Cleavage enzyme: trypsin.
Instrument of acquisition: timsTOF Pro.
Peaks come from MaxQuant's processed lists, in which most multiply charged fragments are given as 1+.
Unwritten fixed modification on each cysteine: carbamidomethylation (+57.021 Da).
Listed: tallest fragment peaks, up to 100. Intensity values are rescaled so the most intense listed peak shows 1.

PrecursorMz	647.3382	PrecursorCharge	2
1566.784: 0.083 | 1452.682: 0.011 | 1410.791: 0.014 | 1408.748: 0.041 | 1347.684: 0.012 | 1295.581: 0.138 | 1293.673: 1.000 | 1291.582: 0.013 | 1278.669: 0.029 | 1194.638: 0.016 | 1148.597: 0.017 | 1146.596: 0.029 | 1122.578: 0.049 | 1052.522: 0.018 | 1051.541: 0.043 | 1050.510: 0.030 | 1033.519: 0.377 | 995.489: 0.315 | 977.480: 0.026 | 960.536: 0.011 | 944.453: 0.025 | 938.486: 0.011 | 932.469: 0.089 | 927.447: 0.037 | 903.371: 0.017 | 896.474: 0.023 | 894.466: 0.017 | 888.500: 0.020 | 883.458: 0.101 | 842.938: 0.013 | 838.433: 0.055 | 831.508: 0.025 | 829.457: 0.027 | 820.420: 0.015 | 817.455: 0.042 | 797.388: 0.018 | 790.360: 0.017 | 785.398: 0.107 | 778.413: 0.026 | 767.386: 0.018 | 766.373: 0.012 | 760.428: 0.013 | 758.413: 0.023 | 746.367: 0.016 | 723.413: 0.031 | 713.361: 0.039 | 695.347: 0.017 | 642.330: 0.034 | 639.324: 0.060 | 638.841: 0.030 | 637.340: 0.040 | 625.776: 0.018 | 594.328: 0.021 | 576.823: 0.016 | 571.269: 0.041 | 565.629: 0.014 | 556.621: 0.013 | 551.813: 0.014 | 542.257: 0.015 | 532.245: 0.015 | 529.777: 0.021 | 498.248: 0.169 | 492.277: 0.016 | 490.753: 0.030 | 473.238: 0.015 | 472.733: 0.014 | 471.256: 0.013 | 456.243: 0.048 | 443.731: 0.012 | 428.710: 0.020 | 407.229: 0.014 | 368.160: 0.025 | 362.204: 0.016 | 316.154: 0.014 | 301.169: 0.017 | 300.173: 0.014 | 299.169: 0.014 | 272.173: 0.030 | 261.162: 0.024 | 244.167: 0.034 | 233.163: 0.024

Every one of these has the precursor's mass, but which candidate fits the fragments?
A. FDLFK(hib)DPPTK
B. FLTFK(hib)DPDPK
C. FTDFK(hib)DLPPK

Option: B; peptide: FLTFK(hib)DPDPK.

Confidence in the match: 90%
Ion assignments:
- precursor, 1293.673
- y8, 1033.519
- y6, 785.398
- y7, 932.469
- b6, 838.433
- y4, 456.243
- y5, 571.269
- y2, 244.167
- b5, 723.413
- b8, 1050.510
- y9, 1146.596
- a2, 233.163
- b2, 261.162
- y6-H2O, 767.386
- b3, 362.204
- b6-H2O, 820.420